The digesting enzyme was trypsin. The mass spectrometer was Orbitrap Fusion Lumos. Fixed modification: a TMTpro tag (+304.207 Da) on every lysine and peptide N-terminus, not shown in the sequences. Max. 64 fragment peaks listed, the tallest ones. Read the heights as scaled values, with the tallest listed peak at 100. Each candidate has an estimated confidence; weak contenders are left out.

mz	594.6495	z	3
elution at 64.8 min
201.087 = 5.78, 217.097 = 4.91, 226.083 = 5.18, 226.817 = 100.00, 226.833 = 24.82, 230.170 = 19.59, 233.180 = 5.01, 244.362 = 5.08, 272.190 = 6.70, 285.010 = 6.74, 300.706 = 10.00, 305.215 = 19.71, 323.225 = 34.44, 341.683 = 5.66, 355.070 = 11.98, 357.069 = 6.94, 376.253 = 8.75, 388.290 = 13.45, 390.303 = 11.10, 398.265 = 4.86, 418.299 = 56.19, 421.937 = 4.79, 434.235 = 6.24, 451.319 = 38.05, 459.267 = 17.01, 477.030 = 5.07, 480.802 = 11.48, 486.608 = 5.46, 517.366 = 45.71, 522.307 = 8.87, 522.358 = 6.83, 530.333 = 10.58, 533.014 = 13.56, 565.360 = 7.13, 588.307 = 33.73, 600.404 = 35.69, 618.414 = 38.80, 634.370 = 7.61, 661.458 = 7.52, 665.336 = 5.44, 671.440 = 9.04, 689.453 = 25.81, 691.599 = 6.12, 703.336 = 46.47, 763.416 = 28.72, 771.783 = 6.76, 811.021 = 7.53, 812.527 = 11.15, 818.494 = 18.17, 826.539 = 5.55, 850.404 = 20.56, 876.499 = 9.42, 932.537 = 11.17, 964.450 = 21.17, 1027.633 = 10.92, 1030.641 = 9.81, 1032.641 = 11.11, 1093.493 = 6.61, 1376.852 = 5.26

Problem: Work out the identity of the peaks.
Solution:
ion	m/z
y4	459.27
y5	588.31
y6	703.34
y7	850.40
y8	964.45
y9	1093.49
b1	418.30
b2	517.37
b3	618.41
b4	689.45
b5	818.49
b6	932.54
b3-H2O	600.40
b4-H2O	671.44
a1	390.30
a4	661.46
internal AE	201.09
tag ion	305.22

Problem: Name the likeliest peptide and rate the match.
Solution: {"LVTAENFDENAVR": "99%"}

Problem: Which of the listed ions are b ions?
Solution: b1, b2, b3, b4, b5 and b6.

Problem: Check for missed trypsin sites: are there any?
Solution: No missed sites.